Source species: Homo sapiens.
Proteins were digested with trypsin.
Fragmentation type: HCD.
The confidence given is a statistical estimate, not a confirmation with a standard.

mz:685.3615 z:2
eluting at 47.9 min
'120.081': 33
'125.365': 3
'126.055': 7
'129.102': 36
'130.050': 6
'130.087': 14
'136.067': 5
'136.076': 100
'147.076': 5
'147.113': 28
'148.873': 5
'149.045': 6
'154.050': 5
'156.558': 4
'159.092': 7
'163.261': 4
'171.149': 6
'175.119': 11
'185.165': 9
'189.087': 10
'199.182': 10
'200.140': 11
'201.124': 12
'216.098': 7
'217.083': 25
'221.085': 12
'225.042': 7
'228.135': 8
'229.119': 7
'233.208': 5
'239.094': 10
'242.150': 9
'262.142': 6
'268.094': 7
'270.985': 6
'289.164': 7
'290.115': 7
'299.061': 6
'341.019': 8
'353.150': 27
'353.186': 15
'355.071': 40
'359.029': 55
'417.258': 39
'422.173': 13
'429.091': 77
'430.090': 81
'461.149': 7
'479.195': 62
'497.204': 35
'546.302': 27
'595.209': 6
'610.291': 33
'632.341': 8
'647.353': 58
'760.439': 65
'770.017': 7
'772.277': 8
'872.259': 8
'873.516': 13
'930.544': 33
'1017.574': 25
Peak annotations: y1 147.113, y4 417.258, y5 546.302, y6 647.353, y7 760.439, y8 873.516, y9 930.544, y10 1017.574, b2 353.150, b4 497.204, b5 610.291, y1-H2O 129.102, y1-NH3 130.087, b3-H2O 422.173, b4-H2O 479.195, imm(F) 120.081, imm(Y) 136.076
Proposed peptides:
1) (ac)-FYSGLLTEGGRK (confident)
Modifications: acetylation on the N-terminus | Precursor error: +3.4 ppm | Intensity explained: 53% | From protein: Nuclear receptor-interacting protein 3 (NRIP3, Q9NQ35) | Location: 2-13 | Order not fixed by the main ion series: F1-Y2, G9-R11